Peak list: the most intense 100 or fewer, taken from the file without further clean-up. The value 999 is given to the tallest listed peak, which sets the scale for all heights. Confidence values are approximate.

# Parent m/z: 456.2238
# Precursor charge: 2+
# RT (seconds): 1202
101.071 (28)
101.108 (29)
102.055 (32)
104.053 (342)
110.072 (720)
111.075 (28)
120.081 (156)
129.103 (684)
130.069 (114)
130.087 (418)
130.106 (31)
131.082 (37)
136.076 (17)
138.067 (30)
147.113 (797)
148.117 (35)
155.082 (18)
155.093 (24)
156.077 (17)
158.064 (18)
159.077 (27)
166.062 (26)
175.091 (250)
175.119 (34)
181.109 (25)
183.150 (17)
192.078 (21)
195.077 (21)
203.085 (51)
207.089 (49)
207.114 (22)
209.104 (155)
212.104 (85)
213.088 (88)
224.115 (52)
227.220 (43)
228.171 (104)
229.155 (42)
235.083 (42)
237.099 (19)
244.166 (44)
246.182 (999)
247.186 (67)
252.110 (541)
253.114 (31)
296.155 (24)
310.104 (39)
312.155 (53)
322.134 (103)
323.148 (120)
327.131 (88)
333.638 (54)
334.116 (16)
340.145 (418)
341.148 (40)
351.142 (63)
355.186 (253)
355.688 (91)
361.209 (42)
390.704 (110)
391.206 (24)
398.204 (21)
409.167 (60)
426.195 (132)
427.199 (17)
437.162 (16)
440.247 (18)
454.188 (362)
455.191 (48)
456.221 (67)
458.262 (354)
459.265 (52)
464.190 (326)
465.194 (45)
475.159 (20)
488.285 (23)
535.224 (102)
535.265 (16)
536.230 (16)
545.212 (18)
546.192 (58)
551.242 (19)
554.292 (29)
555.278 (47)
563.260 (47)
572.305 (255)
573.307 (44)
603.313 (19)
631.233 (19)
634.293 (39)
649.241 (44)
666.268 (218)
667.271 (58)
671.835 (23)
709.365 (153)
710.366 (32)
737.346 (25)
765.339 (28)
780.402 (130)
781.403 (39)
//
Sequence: MAHNPDVK (confidence 99%)
Chemical formula: C38H62N12O12S; Mass error: -0.0 ppm; Species: Danio rerio; Precursor neutral mass: 910.433 Da; Order taken from the database: none
Peak labels: immonium K 101.108, immonium M 104.053, immonium H 110.072, immonium H+i 111.075, y1-18 129.103, y1-17 130.087, y1-18+i 130.106, y1 147.113, y1+i 148.117, a2 175.091, internal-AH-28 181.109, b2 203.085, internal-AH 209.104, internal-NP 212.104, internal-PD 213.088, internal-HN-28 224.115, y2-18 228.171, y2-17 229.155, y2 246.182, y2+i 247.186, internal-HN 252.110, internal-HN+i 253.114, internal-PDV 312.155, b3-18 322.134, internal-AHN 323.148, internal-NPD 327.131, b6^2 333.638, b3 340.145, b3+i 341.148, y6^2 355.186, y6^2+i 355.688, y3 361.209, y7^2 390.704, y7^2+i 391.206, a4 426.195, a4+i 427.199, b4-17 437.162, y4-18 440.247, b4 454.188, b4+i 455.191, p^2 456.221, y4 458.262, y4+i 459.265, internal-HNPD 464.190, internal-HNPD+i 465.194, b5 551.242, y5-18 554.292, y5-17 555.278, y5 572.305, y5+i 573.307, b6-17 649.241, b6 666.268, b6+i 667.271, y6 709.365, y6+i 710.366, a7 737.346, b7 765.339, y7 780.402, y7+i 781.403

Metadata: The origin of the sample is Danio rerio. Enzyme used for proteolysis: trypsin. Fragmentation by HCD.